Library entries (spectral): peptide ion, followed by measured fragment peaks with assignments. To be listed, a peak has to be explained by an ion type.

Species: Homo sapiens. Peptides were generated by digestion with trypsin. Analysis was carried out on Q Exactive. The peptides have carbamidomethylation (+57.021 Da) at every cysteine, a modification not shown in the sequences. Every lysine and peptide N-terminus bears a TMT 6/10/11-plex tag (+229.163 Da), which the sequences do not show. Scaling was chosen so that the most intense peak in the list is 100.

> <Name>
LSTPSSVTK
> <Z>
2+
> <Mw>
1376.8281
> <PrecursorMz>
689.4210
Product m/z  Abund  annotation
185.090  1  internal PS
230.170  100  tag ion
254.114  4  internal PSS-H2O
272.124  3  internal PSS
315.259  21  a1
343.254  26  b1
371.192  2  internal PSSV
376.276  23  y1
402.292  7  a2
412.276  3  b2-H2O
430.287  25  b2
459.314  3  y2-H2O
477.324  22  y2
503.340  13  a3
531.335  18  b3
576.392  7  y3
645.413  1  y4-H2O
663.425  7  y4
680.416  2  parent-H2O 2+
687.422  2  a5
715.420  5  b5
750.456  6  y5
774.457  5  a6
784.441  4  b6-H2O
802.452  11  b6
829.500  3  y6-H2O
847.510  30  y6
873.524  4  a7
883.513  1  b7-H2O
901.522  4  b7
930.545  1  y7-H2O
948.558  5  y7
1002.568  4  b8
1017.573  1  y8-H2O
1035.590  10  y8
Posterior probability: 0.99

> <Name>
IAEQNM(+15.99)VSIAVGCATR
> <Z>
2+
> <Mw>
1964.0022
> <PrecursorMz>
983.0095
Product m/z  Abund  annotation
175.119  20  y1
201.087  4  internal AE
201.123  3  internal SI
230.170  100  tag ion
259.141  8  y2-NH3
272.159  4  internal SIA
276.167  5  y2
289.096  3  internal GCA
315.260  40  a1
330.178  5  y3-NH3
343.254  42  b1
386.297  5  a2
414.292  24  b2
490.210  4  y4-NH3
515.340  11  a3
543.335  23  b3
547.231  5  y5-NH3
564.257  9  y5
643.400  7  a4
663.323  4  y6
671.394  15  b4
717.336  4  y7-NH3
734.360  7  y7
757.443  11  a5
785.436  15  b5
847.448  5  y8
868.476  9  b6-CH4SO
934.479  10  y9
951.015  5  parent-CH4SO 2+
1031.536  4  b7
1033.550  9  y10
1054.575  7  b8-CH4SO
1116.586  7  y11-CH4SO
1358.689  4  y13-CH4SO
Posterior probability: 0.99